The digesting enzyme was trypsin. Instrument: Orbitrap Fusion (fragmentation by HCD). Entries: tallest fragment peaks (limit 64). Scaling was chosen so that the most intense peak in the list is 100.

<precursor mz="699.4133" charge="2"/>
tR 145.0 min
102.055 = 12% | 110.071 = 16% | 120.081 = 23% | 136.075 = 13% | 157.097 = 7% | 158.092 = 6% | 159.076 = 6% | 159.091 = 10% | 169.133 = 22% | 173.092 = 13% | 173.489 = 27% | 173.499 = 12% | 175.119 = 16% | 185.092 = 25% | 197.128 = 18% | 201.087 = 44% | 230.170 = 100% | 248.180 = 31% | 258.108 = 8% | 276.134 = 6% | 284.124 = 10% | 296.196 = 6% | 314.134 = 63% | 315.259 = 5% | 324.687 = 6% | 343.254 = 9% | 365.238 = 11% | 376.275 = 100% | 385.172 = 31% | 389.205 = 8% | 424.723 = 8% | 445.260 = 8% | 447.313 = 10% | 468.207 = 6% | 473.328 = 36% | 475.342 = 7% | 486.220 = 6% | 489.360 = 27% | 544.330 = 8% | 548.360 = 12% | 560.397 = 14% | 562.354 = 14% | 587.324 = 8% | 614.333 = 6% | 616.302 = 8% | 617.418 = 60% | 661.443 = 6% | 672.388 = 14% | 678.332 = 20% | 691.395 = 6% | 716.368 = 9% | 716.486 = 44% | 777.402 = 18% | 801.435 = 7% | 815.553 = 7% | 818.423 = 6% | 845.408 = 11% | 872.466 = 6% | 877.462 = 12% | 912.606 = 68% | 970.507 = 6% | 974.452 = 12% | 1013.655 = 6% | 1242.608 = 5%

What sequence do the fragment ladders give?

The precursor m/z of 699.4133 at charge 2+ translates to a neutral mass of 1396.812 Da.

y ions in order from the C-terminus, measured from water plus a proton (19.018):
y1 376.275: +357.257 = K(+229.16)
y2 489.360: +113.085 = L/I
y3 560.397: +71.037 = A
y4 617.418: +57.021 = G
y5 716.486: +99.068 = V
y6 815.553: +99.067 = V
y7 912.606: +97.053 = P
y8 1013.655: +101.049 = T
How far from the last y ion to MH+? 384.16 = a gap that this step does not resolve

b series (read from the N-terminus; start 1.007, a proton):
b2 185.092: +184.085 = a gap that could be P + S
b3 314.134: +129.042 = E
b4 385.172: +71.038 = A
b5 486.220: +101.048 = T

Result: {184.085}EATPVVGALK[+229.1629], incomplete where a mass is shown. I and L are not distinguished.

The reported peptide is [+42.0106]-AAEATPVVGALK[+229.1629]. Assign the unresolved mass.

[+42.0106]-AA weighs 184.085, for the gap of 184.085.
Total: 1396.813 Da calculated, 1396.812 Da from the precursor.

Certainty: 0.99
Assignments: 102.055 E immonium; 157.097 a(2); 185.092 b(2); 230.170 tag ion; 296.196 internal PVV; 314.134 b(3); 376.275 y(1); 385.172 b(4); 468.207 b(5)-H2O; 486.220 b(5); 489.360 y(2); 560.397 y(3); 617.418 y(4); 716.486 y(5); 815.553 y(6); 912.606 y(7); 1013.655 y(8)